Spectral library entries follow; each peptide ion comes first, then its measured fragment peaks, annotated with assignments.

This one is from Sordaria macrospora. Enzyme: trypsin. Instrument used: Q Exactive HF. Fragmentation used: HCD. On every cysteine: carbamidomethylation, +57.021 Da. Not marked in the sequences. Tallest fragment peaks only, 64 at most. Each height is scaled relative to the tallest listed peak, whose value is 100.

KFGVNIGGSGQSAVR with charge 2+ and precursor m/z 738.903
    120.082; 13 [immonium F]
    128.005; 4
    129.103; 69
    136.076; 6
    141.103; 6
    144.037; 5
    158.615; 4
    175.120; 22 [y1]
    183.150; 5
    231.151; 7
    254.186; 3
    258.107; 3
    258.159; 5 [b2-18]
    271.143; 4 [internal-GVN]
    276.171; 5 [b2]
    282.108; 7
    305.088; 4
    341.510; 4
    347.173; 6
    387.243; 5
    404.266; 20 [a4]
    418.205; 4
    432.260; 8 [b4]
    445.171; 7
    490.194; 16
    529.277; 8 [b5-17]
    546.307; 5 [b5]
    560.317; 5 [y5]
    614.365; 3
    617.334; 3 [y6]
    631.393; 6 [a6]
    659.390; 5 [b6]
    674.356; 8
    745.396; 22
    761.391; 18 [y8]
    818.414; 100 [y9]
    858.482; 8
    931.500; 27 [y10]
    986.536; 5
    1003.412; 4
    1045.540; 66 [b11]
    1144.596; 7 [y12]
    1201.633; 47 [y13]
    1348.704; 28 [y14]
    1359.621; 4
Confidence in the match: 0.99

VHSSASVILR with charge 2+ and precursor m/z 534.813
    83.061; 3
    85.993; 2
    92.496; 3
    98.700; 2
    110.072; 69 [immonium H]
    133.857; 2
    138.068; 3
    148.437; 2
    158.093; 2 [y1-17]
    164.118; 11
    166.062; 57
    175.120; 22 [y1]
    206.738; 2
    209.140; 26 [a2]
    220.109; 36
    222.327; 4
    225.098; 12 [internal-HS]
    237.135; 84 [b2]
    251.635; 2
    271.176; 3 [y2-17]
    305.074; 2
    305.110; 3
    306.157; 3 [b3-18]
    324.166; 7 [b3]
    414.202; 3
    476.275; 2 [y9-18^2]
    485.279; 3 [y9^2]
    587.387; 4 [y5]
    658.425; 4 [y6]
    745.456; 28 [y7]
    787.526; 2
    796.480; 2
    814.481; 5 [y8-18]
    832.491; 100 [y8]
    842.470; 3
Confidence in the match: 0.99

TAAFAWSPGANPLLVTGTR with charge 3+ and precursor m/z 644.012
    134.045; 9
    145.098; 34 [a2]
    149.837; 8
    155.082; 14 [b2-18]
    159.092; 15 [immonium W]
    168.303; 8
    173.092; 68 [b2]
    173.128; 8
    175.119; 10 [y1]
    183.150; 32 [internal-PL-28]
    211.145; 18 [internal-PL]
    219.113; 9 [internal-AF]
    224.517; 12
    226.120; 14 [b3-18]
    244.129; 41 [b3]
    286.844; 8
    290.143; 9
    295.140; 13
    333.187; 10 [y3]
    340.162; 17 [internal-PGAN]
    434.237; 47 [y4]
    533.304; 61 [y5]
    646.389; 100 [y6]
    759.474; 15 [y7]
    856.531; 93 [y8]
    1195.651; 10
    1333.830; 46
Confidence in the match: 0.99

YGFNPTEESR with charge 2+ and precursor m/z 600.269
    84.082; 8
    84.949; 6
    86.097; 10
    88.713; 6
    110.071; 6
    120.081; 100 [immonium F]
    120.417; 5
    129.103; 10
    136.076; 49 [immonium Y]
    147.113; 7
    175.119; 7 [y1]
    195.075; 6
    213.672; 6
    221.093; 10 [b2]
    223.827; 7
    225.034; 6
    460.497; 6
    503.964; 6
    621.279; 7 [y5]
    718.340; 93 [y6]
    832.383; 10 [y7]
Confidence in the match: 0.99

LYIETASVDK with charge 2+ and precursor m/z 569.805
    84.081; 4 [immonium K-17]
    86.097; 61 [immonium L/I]
    91.054; 3
    99.353; 3
    107.895; 3
    129.102; 6 [y1-18]
    136.076; 100 [immonium Y]
    169.681; 3
    195.032; 3
    215.140; 4 [internal-IE-28]
    224.428; 3
    225.951; 3
    243.134; 5 [internal-IE]
    249.160; 91 [a2]
    260.124; 3 [internal-TAS]
    262.139; 13 [y2]
    266.275; 2
    277.155; 33 [b2]
    312.048; 3
    313.708; 3
    361.209; 4 [y3]
    373.174; 4
    448.238; 12 [y4]
    450.419; 3
    519.277; 3 [b4]
    620.324; 17 [b5]
    731.360; 5 [y7-18]
    749.366; 23 [y7]
    862.448; 29 [y8]
    917.069; 3
    1025.502; 5 [y9]
    1058.436; 3
    1151.688; 3
Confidence in the match: 0.99

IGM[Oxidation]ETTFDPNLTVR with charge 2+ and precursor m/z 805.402
    124.353; 5
    159.756; 6
    171.113; 7 [b2]
    172.350; 5
    175.119; 6 [y1]
    205.066; 8 [internal-GM[Oxidation]]
    237.126; 7
    247.961; 7
    274.186; 7 [y2]
    277.085; 8 [internal-M[Oxidation]E]
    305.091; 11
    318.151; 6 [b3]
    334.109; 11 [internal-GM[Oxidation]E]
    699.416; 100 [y6]
    814.444; 11 [y7]
    961.503; 12 [y8]
    1062.561; 12 [y9]
    1099.395; 6
    1163.608; 11 [y10]
    1292.641; 10 [y11]
    1334.146; 24
Confidence in the match: 0.99